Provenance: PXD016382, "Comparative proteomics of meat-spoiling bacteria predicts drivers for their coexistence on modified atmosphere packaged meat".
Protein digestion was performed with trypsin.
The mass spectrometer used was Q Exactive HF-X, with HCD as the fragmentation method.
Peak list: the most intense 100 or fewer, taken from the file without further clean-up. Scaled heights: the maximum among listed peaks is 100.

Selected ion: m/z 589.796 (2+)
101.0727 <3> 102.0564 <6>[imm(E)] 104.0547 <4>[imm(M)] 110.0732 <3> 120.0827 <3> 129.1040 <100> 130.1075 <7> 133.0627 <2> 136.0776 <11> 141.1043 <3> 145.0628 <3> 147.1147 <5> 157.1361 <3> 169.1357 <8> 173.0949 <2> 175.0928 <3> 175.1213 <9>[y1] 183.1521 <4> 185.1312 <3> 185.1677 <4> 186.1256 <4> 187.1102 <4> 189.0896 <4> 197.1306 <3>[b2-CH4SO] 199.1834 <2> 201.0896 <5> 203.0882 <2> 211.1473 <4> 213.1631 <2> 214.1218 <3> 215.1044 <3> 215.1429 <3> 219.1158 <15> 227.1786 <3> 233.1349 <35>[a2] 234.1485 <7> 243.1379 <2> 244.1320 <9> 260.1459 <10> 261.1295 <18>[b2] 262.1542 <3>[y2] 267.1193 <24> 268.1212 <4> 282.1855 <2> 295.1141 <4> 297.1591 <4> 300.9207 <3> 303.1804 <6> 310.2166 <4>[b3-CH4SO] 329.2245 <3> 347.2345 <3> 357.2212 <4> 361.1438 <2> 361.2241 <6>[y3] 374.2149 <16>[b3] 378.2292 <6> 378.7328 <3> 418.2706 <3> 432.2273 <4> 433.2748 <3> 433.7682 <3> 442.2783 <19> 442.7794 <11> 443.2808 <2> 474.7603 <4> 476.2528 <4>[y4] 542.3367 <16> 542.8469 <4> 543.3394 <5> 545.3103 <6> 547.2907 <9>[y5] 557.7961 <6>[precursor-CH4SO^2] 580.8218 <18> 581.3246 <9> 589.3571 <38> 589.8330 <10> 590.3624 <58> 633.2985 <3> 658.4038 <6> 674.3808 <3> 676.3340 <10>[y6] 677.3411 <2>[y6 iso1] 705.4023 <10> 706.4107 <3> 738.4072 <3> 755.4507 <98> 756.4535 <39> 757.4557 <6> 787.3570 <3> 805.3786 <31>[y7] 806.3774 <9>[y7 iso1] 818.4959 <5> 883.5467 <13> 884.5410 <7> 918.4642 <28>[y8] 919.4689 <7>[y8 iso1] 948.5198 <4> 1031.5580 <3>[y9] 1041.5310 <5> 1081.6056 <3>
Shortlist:
1. M[+15.9949]LIEEADVSR - 99%
Mods: oxidation on M1
Elemental formula: C48H83N13O19S
Calculated monoisotopic mass: 1177.5649 Da
Share of listed intensity explained: 22%
Backbone bonds with an ion: 9 of 9
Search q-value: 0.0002
Neutral mass: 1177.577 Da